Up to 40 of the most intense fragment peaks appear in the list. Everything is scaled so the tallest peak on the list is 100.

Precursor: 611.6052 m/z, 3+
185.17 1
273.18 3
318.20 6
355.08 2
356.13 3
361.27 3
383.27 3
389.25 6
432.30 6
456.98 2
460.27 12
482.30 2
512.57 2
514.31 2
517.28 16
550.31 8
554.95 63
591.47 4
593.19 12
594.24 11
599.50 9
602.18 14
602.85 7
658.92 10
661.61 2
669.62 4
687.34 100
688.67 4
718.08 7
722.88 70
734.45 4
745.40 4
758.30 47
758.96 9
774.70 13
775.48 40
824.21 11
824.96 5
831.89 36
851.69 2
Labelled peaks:
185.17,y1
356.13,y3
550.31,y5
383.27,y7^2
514.31,y9^2
658.92,y11^2
687.34,y12^2
722.88,y13^2
758.30,y14^2
831.89,y15^2
554.95,y15^3
318.20,b3
389.25,b4
460.27,b5
517.28,b6
361.27,a4
432.30,a5
Suggested sequence: GLFAAGEC[Carbamidomethyl]DFSQHGGNR[Label:13C(6)15N(4)], 0.99
Molecular formula: C70[13C]6H111N21[15N]4O26S; Error: +0.1 ppm; Backbone bonds with an ion: 10 of 16; Taxon: Staphylococcus aureus; Neutral mass: 1831.794 Da

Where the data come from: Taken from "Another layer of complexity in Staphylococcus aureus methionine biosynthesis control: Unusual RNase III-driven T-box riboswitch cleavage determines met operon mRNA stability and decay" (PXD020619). Sample from Staphylococcus aureus subsp. aureus str. Newman. Recorded for this sample: strain: Newman; material: cells; medium: chemically defined medium without methionine; treatment: methionine addition after methionine deprivation; dose: 10 mM methionine. Digestion enzyme: trypsin. The fragment scans are low resolution (about ±0.5 m/z).